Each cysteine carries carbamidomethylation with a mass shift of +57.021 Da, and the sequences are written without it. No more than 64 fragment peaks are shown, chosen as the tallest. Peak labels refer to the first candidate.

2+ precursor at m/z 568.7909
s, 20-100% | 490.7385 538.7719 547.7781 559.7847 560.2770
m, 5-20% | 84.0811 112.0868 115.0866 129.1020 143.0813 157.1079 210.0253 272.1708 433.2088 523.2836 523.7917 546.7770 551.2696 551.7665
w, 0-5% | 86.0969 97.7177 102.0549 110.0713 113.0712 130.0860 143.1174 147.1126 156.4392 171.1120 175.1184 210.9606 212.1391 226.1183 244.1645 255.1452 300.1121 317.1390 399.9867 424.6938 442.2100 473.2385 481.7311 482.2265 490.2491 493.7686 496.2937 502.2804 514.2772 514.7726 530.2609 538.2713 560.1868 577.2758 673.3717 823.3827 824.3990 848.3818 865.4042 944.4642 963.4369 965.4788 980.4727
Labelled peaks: 175.1184 -> y1 +R; 272.1708 -> y2 +P; 673.3717 -> y6; 980.4727 -> y8 +CF; 490.7385 -> y8²⁺; 317.1390 -> b2 +RC; 865.4042 -> b7; 433.2088 -> b7²⁺; 481.7311 -> b8²⁺ +P; 157.1079 -> y1-H2O; 255.1452 -> y2-NH3; 963.4369 -> y8-NH3; 482.2265 -> y8-NH3²⁺; 300.1121 -> b2-NH3; 848.3818 -> b7-NH3; 424.6938 -> b7-NH3²⁺; 944.4642 -> b8-H2O; 559.7847 -> parent-H2O²⁺; 560.2770 -> parent-NH3²⁺; 112.0868 -> R-NH3 immonium
Proposed sequence: RCFSTGRPR [99%]
PTMs: only the fixed ones | Formula: C46H77N19O13S | Calculated mass: 1135.5669 Da | Error: +0.3 ppm | Intensity explained: 54% | Bonds covered: 5 of 8 | From protein: Small ribosomal subunit protein uS14c (rps14, P56804) | Residues: 62-70

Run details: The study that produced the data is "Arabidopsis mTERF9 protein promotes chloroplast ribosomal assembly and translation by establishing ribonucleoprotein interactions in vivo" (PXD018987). Species sampled: Arabidopsis thaliana. Instrument: Q Exactive.